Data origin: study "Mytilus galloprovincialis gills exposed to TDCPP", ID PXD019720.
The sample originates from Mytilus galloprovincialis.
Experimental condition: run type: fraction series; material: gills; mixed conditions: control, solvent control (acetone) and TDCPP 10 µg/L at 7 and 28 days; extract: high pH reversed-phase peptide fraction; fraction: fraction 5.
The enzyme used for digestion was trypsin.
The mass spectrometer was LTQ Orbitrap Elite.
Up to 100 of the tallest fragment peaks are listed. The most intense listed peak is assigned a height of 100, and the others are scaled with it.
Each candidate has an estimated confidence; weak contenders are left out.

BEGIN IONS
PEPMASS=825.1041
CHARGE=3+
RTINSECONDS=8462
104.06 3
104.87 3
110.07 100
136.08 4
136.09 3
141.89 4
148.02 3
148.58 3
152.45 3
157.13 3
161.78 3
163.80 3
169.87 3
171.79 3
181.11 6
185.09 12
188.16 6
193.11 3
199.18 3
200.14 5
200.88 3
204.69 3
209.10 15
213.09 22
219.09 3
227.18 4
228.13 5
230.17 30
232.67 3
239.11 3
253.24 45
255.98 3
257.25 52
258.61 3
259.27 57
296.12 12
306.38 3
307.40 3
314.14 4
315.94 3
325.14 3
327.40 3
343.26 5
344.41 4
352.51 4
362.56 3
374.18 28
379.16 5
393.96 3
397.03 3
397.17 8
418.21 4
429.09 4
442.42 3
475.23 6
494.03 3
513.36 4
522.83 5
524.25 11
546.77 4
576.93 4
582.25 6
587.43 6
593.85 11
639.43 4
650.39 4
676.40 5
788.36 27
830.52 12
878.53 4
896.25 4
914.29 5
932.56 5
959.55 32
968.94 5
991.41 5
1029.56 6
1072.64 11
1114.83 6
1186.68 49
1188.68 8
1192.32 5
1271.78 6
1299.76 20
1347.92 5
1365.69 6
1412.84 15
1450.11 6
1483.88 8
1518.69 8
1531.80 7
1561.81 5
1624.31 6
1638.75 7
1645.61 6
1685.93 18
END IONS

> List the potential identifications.
[+229.1629]-K[+229.1629]QDEINLLASDPDTTHAF, 0.99

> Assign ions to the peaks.
H immonium at 110.07, b6+ at 1186.68, b4+ at 959.55, tag ion at 230.17, y3+ at 374.18, y7+ at 788.36, b7+ at 1299.76, b11+ at 1685.93, b8+ at 1412.84, b3+ at 830.52, internal PDT-H2O at 296.12, b6++ at 593.85, b5+ at 1072.64, b9+ at 1483.88, b1+ at 587.43, y4+ at 475.23, a7+ at 1271.78, b7++ at 650.39, internal PDT at 314.14

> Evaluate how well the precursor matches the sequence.
Computed m/z 825.1040, giving +0.1 ppm error.